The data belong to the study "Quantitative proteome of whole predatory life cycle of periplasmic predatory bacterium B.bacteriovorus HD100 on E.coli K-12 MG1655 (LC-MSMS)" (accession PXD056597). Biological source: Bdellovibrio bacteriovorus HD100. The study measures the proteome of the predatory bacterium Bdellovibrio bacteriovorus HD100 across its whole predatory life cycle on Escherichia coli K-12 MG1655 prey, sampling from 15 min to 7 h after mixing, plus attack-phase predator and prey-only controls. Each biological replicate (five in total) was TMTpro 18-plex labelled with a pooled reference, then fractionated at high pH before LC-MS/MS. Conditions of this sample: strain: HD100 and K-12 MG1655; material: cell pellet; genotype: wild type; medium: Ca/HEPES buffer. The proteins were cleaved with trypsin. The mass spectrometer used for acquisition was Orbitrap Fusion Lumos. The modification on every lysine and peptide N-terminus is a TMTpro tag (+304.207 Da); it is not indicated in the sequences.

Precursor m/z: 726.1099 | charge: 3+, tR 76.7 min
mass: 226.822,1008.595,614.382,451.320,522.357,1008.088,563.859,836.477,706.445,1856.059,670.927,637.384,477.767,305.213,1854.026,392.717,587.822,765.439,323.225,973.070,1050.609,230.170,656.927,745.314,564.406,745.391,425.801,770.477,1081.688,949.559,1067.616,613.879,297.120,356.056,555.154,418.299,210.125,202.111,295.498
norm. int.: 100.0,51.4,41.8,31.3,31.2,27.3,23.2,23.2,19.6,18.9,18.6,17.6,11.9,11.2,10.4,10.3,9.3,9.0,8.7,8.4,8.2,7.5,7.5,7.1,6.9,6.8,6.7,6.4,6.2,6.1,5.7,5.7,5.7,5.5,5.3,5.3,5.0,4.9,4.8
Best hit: KLFETIAQDAK
Confidence: 0.99
Also possible: nothing close
Calculated monoisotopic mass: 2175.3085 Da
Precursor mass error: -0.3 ppm
Matched intensity: 42%
Bond coverage: 8 of 10
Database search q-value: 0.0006
From protein: Osmotically inducible protein (Bd1436, Q6MN27)
Position in protein: 110-120
Organism: Bdellovibrio bacteriovorus
Observed mass: 2175.308 Da
Labelled peaks: intact tag = 305.213 | b2^2+ = 425.801 | y1 = 451.320 | y2 = 522.357 | b4^2+ = 563.859 | b5^2+ = 614.382 | y3 = 637.384 | b6^2+ = 670.927 | b7^2+ = 706.445 | y4 = 765.439 | b8^2+ = 770.477 | y5 = 836.477 | y6 = 949.559 | y7 = 1050.609